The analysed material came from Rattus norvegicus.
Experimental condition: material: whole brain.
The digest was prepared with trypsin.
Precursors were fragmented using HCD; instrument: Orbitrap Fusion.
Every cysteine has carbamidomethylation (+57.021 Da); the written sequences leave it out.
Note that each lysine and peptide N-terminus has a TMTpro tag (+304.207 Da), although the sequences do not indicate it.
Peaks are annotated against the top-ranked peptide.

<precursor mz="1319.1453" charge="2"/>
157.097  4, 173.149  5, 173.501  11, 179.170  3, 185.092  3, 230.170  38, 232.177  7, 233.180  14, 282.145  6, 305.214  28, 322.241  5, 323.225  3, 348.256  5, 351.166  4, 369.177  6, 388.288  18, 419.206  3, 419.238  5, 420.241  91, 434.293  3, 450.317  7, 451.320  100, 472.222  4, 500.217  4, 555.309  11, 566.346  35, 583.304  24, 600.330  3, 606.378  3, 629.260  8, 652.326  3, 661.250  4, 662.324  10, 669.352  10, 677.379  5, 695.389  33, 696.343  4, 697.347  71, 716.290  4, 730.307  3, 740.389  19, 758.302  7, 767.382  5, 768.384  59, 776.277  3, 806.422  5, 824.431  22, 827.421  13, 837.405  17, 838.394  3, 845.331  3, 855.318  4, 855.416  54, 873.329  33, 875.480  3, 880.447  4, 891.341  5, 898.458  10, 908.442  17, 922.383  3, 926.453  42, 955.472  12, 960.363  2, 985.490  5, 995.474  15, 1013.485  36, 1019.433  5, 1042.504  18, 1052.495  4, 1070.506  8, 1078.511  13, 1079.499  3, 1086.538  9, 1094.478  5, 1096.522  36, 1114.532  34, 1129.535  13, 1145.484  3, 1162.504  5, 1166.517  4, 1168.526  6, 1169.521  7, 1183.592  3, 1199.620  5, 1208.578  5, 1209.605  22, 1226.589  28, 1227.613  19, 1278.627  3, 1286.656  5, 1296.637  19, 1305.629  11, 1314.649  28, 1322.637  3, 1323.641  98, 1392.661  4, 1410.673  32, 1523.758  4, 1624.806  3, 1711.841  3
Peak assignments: internal-SP-CO (157.097), internal-SP (185.092), internal-SPP (282.145), whole tag (305.214), internal-SPPS (369.177), b1+ (420.241), y1-NH3+ (434.293), y1+ (451.320), internal-PPSSM (500.217), a2+ (555.309), y2+ (566.346), b2+ (583.304), internal-PPSSME (629.260), internal-PSSMEE (661.250), y9++ (662.324), a3+ (669.352), y3-H2O+ (677.379), y3+ (695.389), b3+ (697.347), a4+ (740.389), b4+ (768.384), y4-H2O+ (806.422), y4+ (824.431), a5+ (827.421), b5-H2O+ (837.405), b5-NH3+ (838.394), b5+ (855.416), a6+ (898.458), b6-H2O+ (908.442), b6+ (926.453), y5+ (955.472), a7+ (985.490), b7-H2O+ (995.474), b7+ (1013.485), y6+ (1042.504), a8+ (1086.538), b8-H2O+ (1096.522), b8+ (1114.532), y7+ (1129.535), a9+ (1199.620), y8-H2O+ (1208.578), b9-H2O+ (1209.605), y8+ (1226.589), b9+ (1227.613), a10+ (1286.656), b10-H2O+ (1296.637), y9-H2O+ (1305.629), b10+ (1314.649), y9+ (1323.641), y10-H2O+ (1392.661), y10+ (1410.673), y11+ (1523.758), y12+ (1624.806), y13+ (1711.841)
First choice: DYNASASTISPPSSMEEDK (prob. 99%)
PTMs: only the fixed ones; Monoisotopic mass: 2636.2773 Da; Precursor mass error: -0.5 ppm; Explained intensity: 80%; Backbone bonds with an ion: 18 of 18; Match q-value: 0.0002; Organism: Rattus norvegicus; Order not shown by the fragments: none